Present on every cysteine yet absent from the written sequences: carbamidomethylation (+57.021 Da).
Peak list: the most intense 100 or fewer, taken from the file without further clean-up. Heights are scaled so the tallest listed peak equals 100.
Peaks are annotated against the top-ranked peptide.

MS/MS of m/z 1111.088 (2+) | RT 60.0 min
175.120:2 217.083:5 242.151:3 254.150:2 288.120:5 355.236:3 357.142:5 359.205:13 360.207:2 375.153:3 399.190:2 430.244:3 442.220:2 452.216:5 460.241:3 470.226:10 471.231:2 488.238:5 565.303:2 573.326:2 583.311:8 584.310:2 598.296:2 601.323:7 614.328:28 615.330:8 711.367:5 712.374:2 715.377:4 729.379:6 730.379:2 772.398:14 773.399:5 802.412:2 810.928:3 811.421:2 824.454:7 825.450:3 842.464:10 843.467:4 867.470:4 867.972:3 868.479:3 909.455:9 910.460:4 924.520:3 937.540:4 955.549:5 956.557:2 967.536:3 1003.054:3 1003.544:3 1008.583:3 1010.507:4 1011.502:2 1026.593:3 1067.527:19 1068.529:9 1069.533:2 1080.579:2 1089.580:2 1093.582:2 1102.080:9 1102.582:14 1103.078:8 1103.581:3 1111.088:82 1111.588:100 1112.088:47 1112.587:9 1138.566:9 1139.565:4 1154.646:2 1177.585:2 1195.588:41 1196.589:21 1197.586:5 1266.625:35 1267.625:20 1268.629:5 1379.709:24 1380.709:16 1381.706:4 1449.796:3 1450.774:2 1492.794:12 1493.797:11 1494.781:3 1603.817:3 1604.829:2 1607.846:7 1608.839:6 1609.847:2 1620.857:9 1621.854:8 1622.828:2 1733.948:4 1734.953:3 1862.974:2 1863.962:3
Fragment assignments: 175.120 -> y1; 217.083 -> b2; 242.151 -> int LQ; 288.120 -> b3; 355.236 -> int LLQ; 357.142 -> b4-H2O; 359.205 -> y3; 360.207 -> y3 isotope; 375.153 -> b4; 430.244 -> y4; 460.241 -> a5; 470.226 -> b5-H2O; 471.231 -> b5-H2O isotope; 488.238 -> b5; 573.326 -> a6; 583.311 -> b6-H2O; 584.310 -> b6-H2O isotope; 598.296 -> y13++; 601.323 -> b6; 614.328 -> y6; 615.330 -> y6 isotope; 711.367 -> b7-H2O; 712.374 -> b7-H2O isotope; 715.377 -> y7; 729.379 -> b7; 730.379 -> b7 isotope; 772.398 -> y8; 773.399 -> y8 isotope; 802.412 -> y17-NH3++; 810.928 -> y17++; 824.454 -> b8-H2O; 842.464 -> b8; 843.467 -> b8 isotope; 867.470 -> y18++; 867.972 -> y18++ isotope; 868.479 -> y18++ 2nd isotope; 909.455 -> y9; 910.460 -> y9 isotope; 937.540 -> b9-H2O; 955.549 -> b9; 956.557 -> b9 isotope; 967.536 -> y20++; 1003.054 -> y21++; 1008.583 -> b10-H2O; 1010.507 -> y10; 1011.502 -> y10 isotope; 1026.593 -> b10; 1067.527 -> y11; 1068.529 -> y11 isotope; 1069.533 -> y11 2nd isotope; 1102.080 -> precursor-H2O++; 1102.582 -> precursor-NH3++; 1103.078 -> precursor-NH3++ isotope; 1103.581 -> precursor-NH3++ 2nd isotope; 1111.088 -> precursor++; 1111.588 -> precursor++ isotope; 1112.088 -> precursor++ 2nd isotope; 1112.587 -> precursor++ 3rd isotope; 1138.566 -> y12; 1139.565 -> y12 isotope; 1154.646 -> b12; 1177.585 -> y13-H2O; 1195.588 -> y13; 1196.589 -> y13 isotope; 1197.586 -> y13 2nd isotope; 1266.625 -> y14; 1267.625 -> y14 isotope; 1268.629 -> y14 2nd isotope; 1379.709 -> y15; 1380.709 -> y15 isotope; 1381.706 -> y15 2nd isotope; 1492.794 -> y16; 1493.797 -> y16 isotope; 1603.817 -> y17-NH3; 1604.829 -> y17-NH3 isotope; 1607.846 -> b17; 1608.839 -> b17 isotope; 1609.847 -> b17 2nd isotope; 1620.857 -> y17; 1621.854 -> y17 isotope; 1733.948 -> y18; 1734.953 -> y18 isotope; 1862.974 -> b20; 1863.962 -> b20 isotope
Top candidate: SEASLLQLLAGAGTHGTPSAPSR [99%]
Modifications: none; Molecular formula: C94H157N29O33; Intensity explained: 95%; Residues the ladder does not order: S1-E2, P18-S19, P21-S22

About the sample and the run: The sample under study is from Homo sapiens. Digestion of the proteins employed trypsin. Fragmented by HCD.